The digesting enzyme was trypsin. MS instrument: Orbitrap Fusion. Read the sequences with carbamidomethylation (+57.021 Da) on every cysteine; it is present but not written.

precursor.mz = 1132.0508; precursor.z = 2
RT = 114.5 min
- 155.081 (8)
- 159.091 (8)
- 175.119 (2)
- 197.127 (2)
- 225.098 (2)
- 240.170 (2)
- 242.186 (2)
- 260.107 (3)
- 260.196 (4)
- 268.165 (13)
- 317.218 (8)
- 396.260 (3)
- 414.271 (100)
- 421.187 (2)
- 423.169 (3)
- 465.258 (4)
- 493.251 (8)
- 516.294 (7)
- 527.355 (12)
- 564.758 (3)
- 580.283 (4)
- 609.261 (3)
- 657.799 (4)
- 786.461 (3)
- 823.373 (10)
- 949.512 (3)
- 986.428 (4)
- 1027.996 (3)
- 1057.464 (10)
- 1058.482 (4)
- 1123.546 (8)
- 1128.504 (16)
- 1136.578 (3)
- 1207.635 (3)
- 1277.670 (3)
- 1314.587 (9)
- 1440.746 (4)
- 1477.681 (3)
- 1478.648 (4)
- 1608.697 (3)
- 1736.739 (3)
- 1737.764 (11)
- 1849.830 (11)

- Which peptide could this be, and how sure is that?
  VGAQHSQDYAAWYMQIPGLK (0.99)

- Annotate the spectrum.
  155.081 is int PG, 159.091 is W immonium, 225.098 is int HS, 242.186 is y2-H2O, 260.107 is int MQ, 260.196 is y2, 268.165 is int IPG, 317.218 is y3, 396.260 is y4-H2O, 414.271 is y4, 421.187 is int AWY, 423.169 is int YMQ, 465.258 is a5, 493.251 is b5, 527.355 is y5, 564.758 is b11++, 580.283 is b6, 657.799 is b12++, 786.461 is y7, 823.373 is b8, 949.512 is y8, 986.428 is b9, 1057.464 is b10, 1123.546 is p-NH3++, 1128.504 is b11, 1277.670 is y11, 1314.587 is b12, 1440.746 is y12, 1608.697 is b14, 1736.739 is b15, 1849.830 is b16

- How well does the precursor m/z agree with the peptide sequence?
  From the calculated m/z, 1132.0519, an error of -0.9 ppm follows.